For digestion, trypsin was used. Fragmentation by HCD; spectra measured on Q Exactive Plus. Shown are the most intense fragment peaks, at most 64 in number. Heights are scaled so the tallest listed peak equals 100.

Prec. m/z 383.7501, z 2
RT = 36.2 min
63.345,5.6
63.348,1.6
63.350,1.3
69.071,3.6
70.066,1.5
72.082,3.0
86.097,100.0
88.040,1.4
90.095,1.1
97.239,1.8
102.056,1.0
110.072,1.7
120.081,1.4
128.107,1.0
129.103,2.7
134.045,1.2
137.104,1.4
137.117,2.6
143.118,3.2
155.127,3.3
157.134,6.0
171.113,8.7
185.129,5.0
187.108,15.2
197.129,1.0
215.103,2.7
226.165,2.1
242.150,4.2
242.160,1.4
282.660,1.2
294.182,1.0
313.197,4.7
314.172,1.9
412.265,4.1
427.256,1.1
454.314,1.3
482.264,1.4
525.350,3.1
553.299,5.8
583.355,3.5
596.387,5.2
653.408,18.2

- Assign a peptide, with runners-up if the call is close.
  IGALVSAK(+8) (firm, 99%)

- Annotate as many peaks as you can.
  86.097 imm L/I; 653.408 y7; 187.108 internal VS; 171.113 b2; 157.134 internal AL-CO; 596.387 y6; 185.129 internal AL; 313.197 y3; 242.150 b3; 412.265 y4; 155.127 y1; 143.118 a2; 525.350 y5; 72.082 imm V; 137.117 y1-H2O; 226.165 y2

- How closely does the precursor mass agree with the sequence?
  The m/z calculates to 383.7493, so the error is +2.2 ppm.

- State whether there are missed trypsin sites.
  None were missed.

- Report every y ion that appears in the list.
  y1, y2, y3, y4, y5, y6 and y7.